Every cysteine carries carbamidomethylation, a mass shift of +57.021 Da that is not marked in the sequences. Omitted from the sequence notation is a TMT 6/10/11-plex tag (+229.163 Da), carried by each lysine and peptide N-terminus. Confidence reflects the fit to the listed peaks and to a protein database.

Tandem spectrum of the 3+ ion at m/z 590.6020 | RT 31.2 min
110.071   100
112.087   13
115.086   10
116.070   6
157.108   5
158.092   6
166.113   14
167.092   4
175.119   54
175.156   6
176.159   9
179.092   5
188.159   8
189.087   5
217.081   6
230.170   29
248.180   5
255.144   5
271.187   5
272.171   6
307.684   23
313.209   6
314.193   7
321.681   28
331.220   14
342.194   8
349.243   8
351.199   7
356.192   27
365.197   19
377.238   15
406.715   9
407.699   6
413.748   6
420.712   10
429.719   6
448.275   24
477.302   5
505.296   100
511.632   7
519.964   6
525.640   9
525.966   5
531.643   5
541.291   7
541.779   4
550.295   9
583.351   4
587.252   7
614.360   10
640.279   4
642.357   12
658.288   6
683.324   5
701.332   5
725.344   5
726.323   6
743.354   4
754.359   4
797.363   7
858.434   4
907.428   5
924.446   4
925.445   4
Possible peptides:
  FAGHSEAGGGS[+79.9663]GDRR, 0.98
Modified residues: phosphorylation on S11
Theoretical neutral mass: 1768.7845 Da
Error: -0.2 ppm
Share of listed intensity explained: 69%
Taxon: Homo sapiens
Residues the ladder does not order: A7-D13
Matched peaks:
110.071   100 [immonium H]
112.087   13 [immonium R-NH3]
115.086   10 [?]
116.070   6 [?]
157.108   5 [y(1)-H2O]
158.092   6 [y(1)-NH3]
166.113   14 [y(2)²⁺]
167.092   4 [?]
175.119   54 [y(1)]
175.156   6 [?]
176.159   9 [?]
179.092   5 [?]
188.159   8 [?]
189.087   5 [internal SE-CO]
217.081   6 [internal SE]
230.170   29 [intact tag]
248.180   5 [?]
255.144   5 [?]
271.187   5 [?]
272.171   6 [?]
307.684   23 [?]
313.209   6 [y(2)-H2O]
314.193   7 [y(2)-NH3]
321.681   28 [b(4)²⁺]
331.220   14 [y(2)]
342.194   8 [?]
349.243   8 [a(1)]
351.199   7 [?]
356.192   27 [b(5)-H2O²⁺]
365.197   19 [b(5)²⁺]
377.238   15 [b(1)]
406.715   9 [?]
407.699   6 [y(9)-H3PO4²⁺]
413.748   6 [?]
420.712   10 [b(6)-H2O²⁺]
429.719   6 [b(6)²⁺]
448.275   24 [b(2)]
477.302   5 [a(3)]
505.296   100 [b(3)]
511.632   7 [?]
519.964   6 [?]
525.640   9 [?]
525.966   5 [?]
531.643   5 [?]
541.291   7 [?]
541.779   4 [?]
550.295   9 [?]
583.351   4 [?]
587.252   7 [?]
614.360   10 [a(4)]
640.279   4 [?]
642.357   12 [b(4)]
658.288   6 [?]
683.324   5 [?]
701.332   5 [?]
725.344   5 [?]
726.323   6 [?]
743.354   4 [y(8)-H3PO4]
754.359   4 [?]
797.363   7 [?]
858.434   4 [b(6)]
907.428   5 [?]
924.446   4 [?]
925.445   4 [?]

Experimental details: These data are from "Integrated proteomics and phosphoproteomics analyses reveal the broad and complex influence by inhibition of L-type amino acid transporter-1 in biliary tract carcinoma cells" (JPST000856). In terms of species, the sample is from Homo sapiens. Recorded for this sample: strain: KKU-213; material: biliary tract cancer cells; extract: IMAC phosphopeptide enrichment. Proteolytic enzyme: trypsin. The mass spectrometer used for acquisition was Q Exactive.